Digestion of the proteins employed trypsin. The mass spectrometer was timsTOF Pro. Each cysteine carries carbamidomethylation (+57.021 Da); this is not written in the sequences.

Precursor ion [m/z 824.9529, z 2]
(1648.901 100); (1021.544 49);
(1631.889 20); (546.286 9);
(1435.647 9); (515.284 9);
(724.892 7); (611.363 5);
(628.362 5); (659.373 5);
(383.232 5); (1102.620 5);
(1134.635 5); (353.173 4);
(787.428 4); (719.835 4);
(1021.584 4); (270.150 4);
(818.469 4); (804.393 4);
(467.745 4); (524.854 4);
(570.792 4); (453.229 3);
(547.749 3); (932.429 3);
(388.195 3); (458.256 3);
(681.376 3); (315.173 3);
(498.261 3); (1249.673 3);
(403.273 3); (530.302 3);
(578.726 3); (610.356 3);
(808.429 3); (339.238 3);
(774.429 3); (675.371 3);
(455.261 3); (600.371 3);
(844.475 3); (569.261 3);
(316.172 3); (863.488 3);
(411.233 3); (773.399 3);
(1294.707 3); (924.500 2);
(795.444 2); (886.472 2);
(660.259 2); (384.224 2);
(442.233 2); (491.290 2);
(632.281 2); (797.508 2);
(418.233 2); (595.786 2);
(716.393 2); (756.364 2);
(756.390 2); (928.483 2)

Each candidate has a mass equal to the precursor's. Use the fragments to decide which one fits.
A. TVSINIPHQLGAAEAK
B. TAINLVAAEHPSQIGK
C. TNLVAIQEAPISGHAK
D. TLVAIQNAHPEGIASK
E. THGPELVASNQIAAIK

Option A, TVSINIPHQLGAAEAK.

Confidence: 99%
Matched peaks: 383.23 = b4-H2O, 418.23 = y4, 498.26 = b5-NH3, 515.28 = b5, 546.29 = y6, 600.37 = a6, 610.36 = b6-H2O, 628.36 = b6, 659.37 = y7, 681.38 = y13++, 716.39 = b14++, 724.89 = y14++, 774.43 = y15++, 787.43 = y8, 844.48 = b8-H2O, 924.50 = y9, 1021.54 = y10, 1134.64 = y11, 1648.90 = prec